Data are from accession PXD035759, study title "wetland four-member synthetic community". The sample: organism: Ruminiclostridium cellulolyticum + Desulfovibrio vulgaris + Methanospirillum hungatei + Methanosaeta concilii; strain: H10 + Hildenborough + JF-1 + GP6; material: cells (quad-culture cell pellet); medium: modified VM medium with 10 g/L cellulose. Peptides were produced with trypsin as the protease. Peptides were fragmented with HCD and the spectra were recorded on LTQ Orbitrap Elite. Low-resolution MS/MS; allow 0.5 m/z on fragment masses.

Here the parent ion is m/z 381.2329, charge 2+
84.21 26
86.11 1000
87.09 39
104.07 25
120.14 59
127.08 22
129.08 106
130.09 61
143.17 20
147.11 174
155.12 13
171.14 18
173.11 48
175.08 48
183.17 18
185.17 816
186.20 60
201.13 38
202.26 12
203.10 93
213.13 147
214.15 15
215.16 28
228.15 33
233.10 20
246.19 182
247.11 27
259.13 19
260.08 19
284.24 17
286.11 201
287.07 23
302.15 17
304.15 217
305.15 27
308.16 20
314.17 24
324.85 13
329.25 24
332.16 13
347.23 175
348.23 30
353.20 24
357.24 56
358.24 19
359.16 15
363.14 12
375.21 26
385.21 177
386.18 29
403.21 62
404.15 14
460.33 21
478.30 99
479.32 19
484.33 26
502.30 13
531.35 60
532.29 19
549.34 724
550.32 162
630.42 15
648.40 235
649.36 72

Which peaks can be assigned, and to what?
104.07 (Imm-M), 129.08 (y1-H2O), 147.11 (y1), 185.17 (a2), 213.13 (b2), 228.15 (y2-H2O), 246.19 (y2), 329.25 (y3-H2O), 347.23 (y3), 460.33 (y4-H2O), 478.30 (y4), 479.32 (y4 iso1), 531.35 (y5-H2O), 549.34 (y5), 550.32 (y5 iso1), 648.40 (y6), 649.36 (y6 iso1)

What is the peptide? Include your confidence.
- LVAMTVK [firm]

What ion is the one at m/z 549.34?
m/z 549.34 = y5; the last 5 residues (AMTVK), charge 1+.

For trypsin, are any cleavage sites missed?
Missed cleavages: none.